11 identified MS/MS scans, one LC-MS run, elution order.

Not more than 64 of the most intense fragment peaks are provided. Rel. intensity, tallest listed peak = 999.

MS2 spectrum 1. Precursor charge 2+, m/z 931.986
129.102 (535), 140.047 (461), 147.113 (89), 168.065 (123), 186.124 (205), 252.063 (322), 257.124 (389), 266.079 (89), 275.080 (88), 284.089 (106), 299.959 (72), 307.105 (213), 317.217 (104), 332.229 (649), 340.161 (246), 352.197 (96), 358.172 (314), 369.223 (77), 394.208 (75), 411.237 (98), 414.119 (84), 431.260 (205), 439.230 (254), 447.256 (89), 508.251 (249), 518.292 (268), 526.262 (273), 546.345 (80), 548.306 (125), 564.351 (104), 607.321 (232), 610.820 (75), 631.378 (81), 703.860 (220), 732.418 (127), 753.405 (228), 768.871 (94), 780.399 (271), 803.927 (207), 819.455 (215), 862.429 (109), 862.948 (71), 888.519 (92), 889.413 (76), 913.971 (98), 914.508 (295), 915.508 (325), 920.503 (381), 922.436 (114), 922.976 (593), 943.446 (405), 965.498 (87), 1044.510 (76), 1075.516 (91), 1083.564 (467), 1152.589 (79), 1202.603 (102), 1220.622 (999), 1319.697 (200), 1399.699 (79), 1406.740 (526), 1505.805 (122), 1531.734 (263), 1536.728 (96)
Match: AGQTVSVHYTGTLTDGKK, very strong, 99%
Theoretical neutral mass: 1861.9534 Da | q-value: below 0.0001 | Precursor neutral mass: 1861.957 Da | Order not fixed by the main ion series: A1-Q3, G11-L13, G16-K17
Matched peaks:
y11: 1220.622
y3: 332.229
precursor-H2O^2: 922.976
y1-H2O: 129.102
y13: 1406.740
y10: 1083.564
b9: 943.446
b3: 257.124
y9: 920.503
b4: 358.172
b6-H2O: 526.262
b8: 780.399
b15: 1531.734
b5-H2O: 439.230
b4-H2O: 340.161
y14^2: 753.405
y13^2: 703.860
y8: 819.455
y15^2: 803.927
internal GK: 186.124
y12: 1319.697
y5: 548.306
y14: 1505.805
y1: 147.113
y4: 447.256
b14-NH3: 1399.699
b10: 1044.510
y11^2: 610.820

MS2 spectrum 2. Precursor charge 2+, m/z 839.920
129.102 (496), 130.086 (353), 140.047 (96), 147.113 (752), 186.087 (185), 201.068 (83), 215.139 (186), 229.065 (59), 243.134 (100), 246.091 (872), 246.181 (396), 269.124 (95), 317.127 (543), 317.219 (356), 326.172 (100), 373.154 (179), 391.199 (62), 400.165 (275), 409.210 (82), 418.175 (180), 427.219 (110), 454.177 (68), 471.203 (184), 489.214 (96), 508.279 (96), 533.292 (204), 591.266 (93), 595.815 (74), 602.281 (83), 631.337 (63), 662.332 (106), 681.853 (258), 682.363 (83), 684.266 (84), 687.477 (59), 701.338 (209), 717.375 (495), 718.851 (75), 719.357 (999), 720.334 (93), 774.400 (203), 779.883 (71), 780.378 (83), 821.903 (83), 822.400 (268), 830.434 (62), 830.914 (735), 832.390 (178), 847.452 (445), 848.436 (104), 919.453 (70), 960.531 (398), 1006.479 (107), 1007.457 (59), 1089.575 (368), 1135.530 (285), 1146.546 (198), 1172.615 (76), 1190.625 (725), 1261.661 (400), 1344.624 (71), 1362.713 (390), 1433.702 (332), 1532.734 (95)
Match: MNATATELKGESEAVK, very strong, 99%
Theoretical neutral mass: 1677.8244 Da | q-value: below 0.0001 | Protein: Malate dehydrogenase, cytoplasmic (NEMVEDRAFT_v1g185681, A7S4V3) | Precursor neutral mass: 1677.825 Da | Order not fixed by the main ion series: S12-E13
Matched peaks:
y7: 719.357
b2: 246.091
y1: 147.113
precursor-H2O^2: 830.914
y11: 1190.625
b3: 317.127
y1-H2O: 129.102
y14^2: 717.375
y8: 847.452
y12: 1261.661
y9: 960.531
y2: 246.181
y13: 1362.713
y10: 1089.575
y3: 317.219
y1-NH3: 130.086
b4-H2O: 400.165
y13^2: 681.853
y7-H2O: 701.338
y5: 533.292
y15^2: 774.400
b11: 1146.546
internal EL-CO: 215.139
internal NA: 186.087
b5-H2O: 471.203
b4: 418.175
b8: 832.390
y6: 662.332
internal EL: 243.134
b5: 489.214
b15: 1532.734
y11-H2O: 1172.615
y11^2: 595.815
b13-H2O: 1344.624
y12^2: 631.337
y8-NH3: 830.434
b2-NH3: 229.065

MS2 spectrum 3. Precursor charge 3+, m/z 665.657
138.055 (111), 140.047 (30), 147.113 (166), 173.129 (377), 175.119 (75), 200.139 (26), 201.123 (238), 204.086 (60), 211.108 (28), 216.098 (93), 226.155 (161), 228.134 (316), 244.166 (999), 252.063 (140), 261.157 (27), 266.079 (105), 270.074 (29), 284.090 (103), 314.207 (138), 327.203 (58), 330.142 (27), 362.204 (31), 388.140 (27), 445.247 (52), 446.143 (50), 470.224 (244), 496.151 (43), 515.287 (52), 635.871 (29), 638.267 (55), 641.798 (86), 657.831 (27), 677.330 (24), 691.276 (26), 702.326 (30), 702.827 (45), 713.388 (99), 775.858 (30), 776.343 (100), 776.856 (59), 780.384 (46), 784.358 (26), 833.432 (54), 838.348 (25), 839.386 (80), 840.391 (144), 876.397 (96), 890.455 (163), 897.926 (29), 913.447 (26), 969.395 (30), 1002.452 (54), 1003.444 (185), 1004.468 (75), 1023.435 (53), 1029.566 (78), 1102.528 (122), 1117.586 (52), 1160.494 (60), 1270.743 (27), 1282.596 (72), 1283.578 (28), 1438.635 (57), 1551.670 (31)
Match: SIIMFHAC(cam)AHNPTGVDPK, strong, 90%
Theoretical neutral mass: 1993.9502 Da | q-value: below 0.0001 | Protein: Aspartate aminotransferase (NEMVEDRAFT_v1g86861, A7RMR5) | Precursor neutral mass: 1993.949 Da | Order not fixed by the main ion series: S1-I2, H6-N11, P12-T13, G14-D16
Matched peaks:
y2: 244.166
a2: 173.129
internal PTGVD: 470.224
b2: 201.123
y1: 147.113
y2-H2O: 226.155
b3: 314.207
y7: 713.388
b16^2: 876.397
b11^2: 641.798
b11: 1282.596
b4: 445.247
y5: 515.287
y13^2 M+1: 702.827
y14^2: 775.858
y13^2: 702.326
y16^2: 897.926

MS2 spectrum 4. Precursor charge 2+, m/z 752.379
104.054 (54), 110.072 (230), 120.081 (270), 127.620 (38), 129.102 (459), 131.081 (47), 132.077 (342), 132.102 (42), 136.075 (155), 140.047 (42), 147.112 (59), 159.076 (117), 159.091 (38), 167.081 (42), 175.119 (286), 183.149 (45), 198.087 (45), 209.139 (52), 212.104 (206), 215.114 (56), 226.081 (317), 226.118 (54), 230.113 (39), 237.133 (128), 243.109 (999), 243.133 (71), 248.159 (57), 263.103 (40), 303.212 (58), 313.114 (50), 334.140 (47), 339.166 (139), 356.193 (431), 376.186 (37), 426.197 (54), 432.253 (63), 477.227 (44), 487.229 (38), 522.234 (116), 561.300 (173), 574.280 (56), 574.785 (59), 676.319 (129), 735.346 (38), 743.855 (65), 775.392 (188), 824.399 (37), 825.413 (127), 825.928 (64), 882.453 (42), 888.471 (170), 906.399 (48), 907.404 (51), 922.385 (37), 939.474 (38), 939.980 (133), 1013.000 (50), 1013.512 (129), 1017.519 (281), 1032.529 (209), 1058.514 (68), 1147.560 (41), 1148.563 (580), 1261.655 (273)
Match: NQIMEIVDEEKR, very strong, 99%
Theoretical neutral mass: 1502.7399 Da | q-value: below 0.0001 | Protein: FACT complex subunit (NEMVEDRAFT_v1g247576, A7SV15) | Precursor neutral mass: 1502.743 Da | Order not fixed by the main ion series: N1-Q2
Matched peaks:
b2: 243.109
y9: 1148.563
b3: 356.193
b2-NH3: 226.081
y1: 175.119
y8: 1017.519
y10: 1261.655
y6: 775.392
y4: 561.300
y7: 888.471
b3-NH3: 339.166
y5: 676.319
internal EI: 243.133
precursor-NH3^2: 743.855
y3: 432.253
y9^2: 574.785
y2: 303.212
a2: 215.114
imm M: 104.054
b4: 487.229

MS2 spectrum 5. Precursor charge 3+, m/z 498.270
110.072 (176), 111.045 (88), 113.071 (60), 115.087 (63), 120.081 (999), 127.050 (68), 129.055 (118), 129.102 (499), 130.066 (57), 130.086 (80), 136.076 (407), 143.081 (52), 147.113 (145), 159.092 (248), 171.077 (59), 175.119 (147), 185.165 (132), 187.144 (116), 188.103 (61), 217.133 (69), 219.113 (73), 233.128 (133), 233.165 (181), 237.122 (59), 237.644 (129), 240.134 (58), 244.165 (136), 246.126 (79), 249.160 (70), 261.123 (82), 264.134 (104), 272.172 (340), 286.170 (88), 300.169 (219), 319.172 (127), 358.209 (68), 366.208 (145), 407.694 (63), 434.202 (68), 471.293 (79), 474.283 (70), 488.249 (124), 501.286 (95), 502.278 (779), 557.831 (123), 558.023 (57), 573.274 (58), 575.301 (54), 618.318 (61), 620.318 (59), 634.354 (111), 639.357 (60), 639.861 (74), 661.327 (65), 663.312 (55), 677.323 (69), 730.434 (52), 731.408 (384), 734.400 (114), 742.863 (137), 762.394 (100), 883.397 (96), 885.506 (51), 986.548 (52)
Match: TRPFPYPYLNPK, very strong, 99%
Theoretical neutral mass: 1491.7874 Da | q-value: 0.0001 | Protein: Arachidonate 5-lipoxygenase (NEMVEDRAFT_v1g229180, A7S1H7) | Precursor neutral mass: 1491.788 Da | Order not fixed by the main ion series: T1-F4
Matched peaks:
imm F: 120.081
b4: 502.278
y1-H2O: 129.102
imm Y: 136.076
y6: 731.408
b5^2: 300.169
y6^2: 366.208
y1: 147.113
y2: 244.165
internal PY-CO: 233.128
internal PYLN: 488.249
a6: 734.400
y5: 634.354
b6: 762.394
internal PY: 261.123
y1-NH3: 130.086
y4: 471.293
a4: 474.283
y3: 358.209

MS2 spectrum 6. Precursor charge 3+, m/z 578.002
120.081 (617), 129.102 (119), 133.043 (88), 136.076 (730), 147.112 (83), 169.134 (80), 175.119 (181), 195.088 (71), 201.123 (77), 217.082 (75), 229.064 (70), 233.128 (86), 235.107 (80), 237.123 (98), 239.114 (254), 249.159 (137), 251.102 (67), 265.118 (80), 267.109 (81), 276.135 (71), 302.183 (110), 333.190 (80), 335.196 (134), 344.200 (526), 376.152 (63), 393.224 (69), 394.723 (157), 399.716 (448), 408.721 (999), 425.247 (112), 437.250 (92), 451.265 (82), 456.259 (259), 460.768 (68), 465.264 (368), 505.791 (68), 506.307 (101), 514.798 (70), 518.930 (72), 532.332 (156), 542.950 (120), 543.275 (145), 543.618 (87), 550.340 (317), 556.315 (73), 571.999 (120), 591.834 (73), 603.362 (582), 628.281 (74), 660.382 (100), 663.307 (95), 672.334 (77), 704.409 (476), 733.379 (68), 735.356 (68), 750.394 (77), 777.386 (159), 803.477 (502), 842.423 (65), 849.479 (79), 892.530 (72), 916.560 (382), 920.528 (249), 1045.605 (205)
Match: HTVVLHELVTPIFAR, very strong, 99%
Theoretical neutral mass: 1730.9832 Da | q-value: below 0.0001 | Protein: Uncharacterized protein (NEMVEDRAFT_v1g247592, A7SV43) | Precursor neutral mass: 1730.984 Da | Order not fixed by the main ion series: H1-T2, F13-A14
Matched peaks:
b7^2: 408.721
imm F: 120.081
y5: 603.362
b6^2: 344.200
y7: 803.477
y6: 704.409
b7-H2O^2: 399.716
y8: 916.560
b8^2: 465.264
b5: 550.340
b8-H2O^2: 456.259
b2: 239.114
y9: 1045.605
y1: 175.119
b6-H2O^2: 335.196
precursor-H2O^3: 571.999
y5^2: 302.183
y4: 506.307
b4: 437.250
internal HE: 267.109
internal TV: 201.123
y10^2: 591.834
b10-H2O^2: 556.315
b9^2: 514.798
y3: 393.224
b9-H2O^2: 505.791

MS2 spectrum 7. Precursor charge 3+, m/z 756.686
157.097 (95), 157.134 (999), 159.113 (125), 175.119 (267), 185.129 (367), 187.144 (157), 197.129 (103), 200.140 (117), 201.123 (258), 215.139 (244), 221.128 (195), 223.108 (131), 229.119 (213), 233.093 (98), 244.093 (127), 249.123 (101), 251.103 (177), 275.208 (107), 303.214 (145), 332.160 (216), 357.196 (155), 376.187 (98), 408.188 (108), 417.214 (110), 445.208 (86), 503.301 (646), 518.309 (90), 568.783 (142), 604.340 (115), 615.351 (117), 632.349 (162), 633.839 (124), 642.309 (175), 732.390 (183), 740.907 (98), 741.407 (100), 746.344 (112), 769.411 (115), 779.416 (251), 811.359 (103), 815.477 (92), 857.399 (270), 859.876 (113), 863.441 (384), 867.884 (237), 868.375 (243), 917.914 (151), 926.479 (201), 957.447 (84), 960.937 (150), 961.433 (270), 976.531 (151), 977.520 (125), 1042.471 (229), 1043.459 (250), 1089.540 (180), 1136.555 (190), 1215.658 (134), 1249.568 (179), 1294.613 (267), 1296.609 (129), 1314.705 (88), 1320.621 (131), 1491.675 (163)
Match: AIYSVNEGNAC(cam)YFFEPMKK, very strong, 99%
Theoretical neutral mass: 2267.0391 Da | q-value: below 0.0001 | Protein: Fructose-1,6-bisphosphatase isozyme 2 (NEMVEDRAFT_v1g172491, A7SNH7) | Precursor neutral mass: 2267.036 Da | Order not fixed by the main ion series: A1-I2, S4-V5, N6-E7, G8-N9, P16-M17
Matched peaks:
a2: 157.134
y4: 503.301
b2: 185.129
y16^2 M+1: 961.433
y6: 779.416
y14^2: 867.884
y17^2: 1042.471
y7: 926.479
y8: 1089.540
y9: 1249.568
y12: 1491.675
y5: 632.349
internal PMK: 357.196
y16^2: 960.937
y10: 1320.621
y12^2: 746.344
b4-H2O: 417.214
y2: 275.208

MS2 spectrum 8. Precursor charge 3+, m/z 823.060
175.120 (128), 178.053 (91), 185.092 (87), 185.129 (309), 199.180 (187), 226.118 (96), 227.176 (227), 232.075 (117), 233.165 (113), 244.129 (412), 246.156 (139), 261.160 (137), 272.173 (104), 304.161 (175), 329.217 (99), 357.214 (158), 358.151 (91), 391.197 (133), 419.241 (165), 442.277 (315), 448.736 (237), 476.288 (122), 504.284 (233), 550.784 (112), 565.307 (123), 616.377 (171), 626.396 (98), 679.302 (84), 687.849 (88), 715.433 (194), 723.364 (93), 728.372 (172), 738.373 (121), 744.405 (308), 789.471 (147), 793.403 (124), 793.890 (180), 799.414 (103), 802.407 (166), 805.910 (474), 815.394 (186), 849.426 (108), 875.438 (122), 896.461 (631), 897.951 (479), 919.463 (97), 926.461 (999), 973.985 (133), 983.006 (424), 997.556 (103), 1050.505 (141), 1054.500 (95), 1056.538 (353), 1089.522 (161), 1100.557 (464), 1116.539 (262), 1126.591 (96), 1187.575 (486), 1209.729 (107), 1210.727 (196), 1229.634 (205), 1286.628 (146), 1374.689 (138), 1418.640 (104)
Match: TTVGTMNWMAPEVLEKPYDER, strong, 90%
Theoretical neutral mass: 2466.1559 Da | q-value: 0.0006 | Protein: Serine/threonine kinase-like domain-containing protein STKLD1 (NEMVEDRAFT_v1g204287, A7RZ36) | Precursor neutral mass: 2466.158 Da | Order not fixed by the main ion series: T1-M9, P11-V13, L14-K16, P17-D19
Matched peaks:
y2: 304.161
y11: 1374.689
y1: 175.120
b13: 1418.640
y12^2: 723.364
y11^2: 687.849
b2-H2O: 185.092
y5: 679.302

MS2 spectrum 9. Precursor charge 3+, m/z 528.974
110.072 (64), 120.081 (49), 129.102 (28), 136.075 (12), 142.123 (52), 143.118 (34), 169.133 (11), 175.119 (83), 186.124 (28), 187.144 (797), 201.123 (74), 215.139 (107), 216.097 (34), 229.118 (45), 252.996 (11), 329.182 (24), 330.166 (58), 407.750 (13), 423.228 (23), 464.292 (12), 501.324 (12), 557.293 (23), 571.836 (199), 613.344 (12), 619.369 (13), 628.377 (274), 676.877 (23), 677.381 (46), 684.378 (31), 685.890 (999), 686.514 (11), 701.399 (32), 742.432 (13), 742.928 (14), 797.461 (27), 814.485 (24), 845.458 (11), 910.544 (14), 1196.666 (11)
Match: TIDISQLLAEAVRR, very strong, 99%
Theoretical neutral mass: 1583.8995 Da | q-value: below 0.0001 | Precursor neutral mass: 1583.900 Da | Order not fixed by the main ion series: S5-Q6, A9-E10, A11-R13
Matched peaks:
y12^2: 685.890
a2: 187.144
y11^2: 628.377
y10^2: 571.836
b2: 215.139
y1: 175.119
internal IS: 201.123
b3: 330.166
y12-NH3^2: 677.381
internal ID: 229.118
internal SQ: 216.097
y6: 701.399
y6-NH3: 684.378
y7-NH3: 797.461
internal ISQ: 329.182
y7: 814.485
y13^2 M+1: 742.928
y8-NH3: 910.544
y7^2: 407.750
y11-H2O^2: 619.369
y13^2: 742.432
y4: 501.324
y8^2: 464.292
y5-NH3: 613.344

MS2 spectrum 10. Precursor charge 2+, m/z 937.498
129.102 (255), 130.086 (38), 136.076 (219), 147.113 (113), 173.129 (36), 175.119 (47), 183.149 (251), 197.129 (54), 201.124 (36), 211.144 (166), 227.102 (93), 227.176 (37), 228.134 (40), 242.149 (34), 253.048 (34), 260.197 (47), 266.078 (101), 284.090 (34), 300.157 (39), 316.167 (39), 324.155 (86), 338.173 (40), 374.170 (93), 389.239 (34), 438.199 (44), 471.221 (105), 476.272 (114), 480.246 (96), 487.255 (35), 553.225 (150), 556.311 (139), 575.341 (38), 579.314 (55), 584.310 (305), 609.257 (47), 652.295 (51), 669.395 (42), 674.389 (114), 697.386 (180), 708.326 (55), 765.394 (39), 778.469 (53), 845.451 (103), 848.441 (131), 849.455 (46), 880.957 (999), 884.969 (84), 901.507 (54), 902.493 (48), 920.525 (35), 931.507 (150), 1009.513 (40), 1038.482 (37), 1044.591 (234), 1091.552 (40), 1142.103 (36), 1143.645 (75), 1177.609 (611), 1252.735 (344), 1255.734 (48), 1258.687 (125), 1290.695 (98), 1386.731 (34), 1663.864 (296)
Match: IPPEFIPDISSVVFGEK, strong, 90%
Theoretical neutral mass: 1872.9873 Da | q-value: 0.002 | Protein: COMM domain-containing protein 5 (NEMVEDRAFT_v1g226878, A7S655) | Precursor neutral mass: 1872.981 Da | Order not fixed by the main ion series: P3-F5, P7-V12, F14-E16
Matched peaks:
y16^2: 880.957
y11: 1177.609
b5: 584.310
y15: 1663.864
y1-H2O: 129.102
a2: 183.149
b6: 697.386
b2: 211.144
a5: 556.311
y1: 147.113
internal PPEF: 471.221
y12: 1290.695
y4: 480.246
internal PEF: 374.170
internal PE: 227.102
internal PPE: 324.155
y5: 579.314
a6: 669.395
y1-NH3: 130.086
internal IS-CO: 173.129
internal IS: 201.124
internal PEFI: 487.255

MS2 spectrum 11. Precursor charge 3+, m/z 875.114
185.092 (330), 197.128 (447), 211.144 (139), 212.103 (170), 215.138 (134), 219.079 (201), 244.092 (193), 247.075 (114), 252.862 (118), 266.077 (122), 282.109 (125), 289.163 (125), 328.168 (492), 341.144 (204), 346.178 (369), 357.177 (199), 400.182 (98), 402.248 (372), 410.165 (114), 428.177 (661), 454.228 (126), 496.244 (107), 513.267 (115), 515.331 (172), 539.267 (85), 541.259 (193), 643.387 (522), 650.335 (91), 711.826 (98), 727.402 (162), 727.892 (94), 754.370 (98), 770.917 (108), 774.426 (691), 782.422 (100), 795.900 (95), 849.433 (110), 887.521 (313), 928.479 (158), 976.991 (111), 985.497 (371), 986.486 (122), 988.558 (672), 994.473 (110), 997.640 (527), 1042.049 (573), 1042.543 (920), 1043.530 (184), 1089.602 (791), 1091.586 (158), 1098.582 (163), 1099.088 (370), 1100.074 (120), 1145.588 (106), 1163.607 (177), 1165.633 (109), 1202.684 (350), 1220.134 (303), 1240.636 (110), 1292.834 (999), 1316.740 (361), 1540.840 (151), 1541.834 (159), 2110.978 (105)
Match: SPNEILNEWSHNLTTLMQLLNR, very strong, 99%
Theoretical neutral mass: 2622.3224 Da | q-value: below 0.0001 | Precursor neutral mass: 2622.320 Da | Order not fixed by the main ion series: S1-P2, N3-E4, E8-W9, N21-R22
Matched peaks:
y17^2 M+1: 1042.543
y9: 1089.602
y6: 774.426
y8: 988.558
b4: 428.177
y17^2: 1042.049
y5: 643.387
internal TLM-H2O: 328.168
internal LT-H2O: 197.128
y3: 402.248
y16^2: 985.497
y18^2 M+1: 1099.088
internal TLM: 346.178
y11: 1316.740
y10: 1202.684
b2: 185.092
y7: 887.521
y20^2: 1220.134
internal PNE: 341.144
internal NEI: 357.177
b5: 541.259
internal NE: 244.092
y4: 515.331
internal PN: 212.103
y18^2: 1098.582
y12^2: 727.402
y13 M+1: 1541.834
y15^2: 928.479
y13: 1540.840
internal LT: 215.138
internal PNEI: 454.228
b3-NH3: 282.109
y2: 289.163
a5: 513.267
b4-H2O: 410.165
y16-NH3^2: 976.991
y13^2: 770.917
a4: 400.182

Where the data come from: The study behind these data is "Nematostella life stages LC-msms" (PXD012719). Species: Nematostella vectensis. Proteolytic enzyme: trypsin. Peptides were fragmented with HCD and the spectra were recorded on Q Exactive.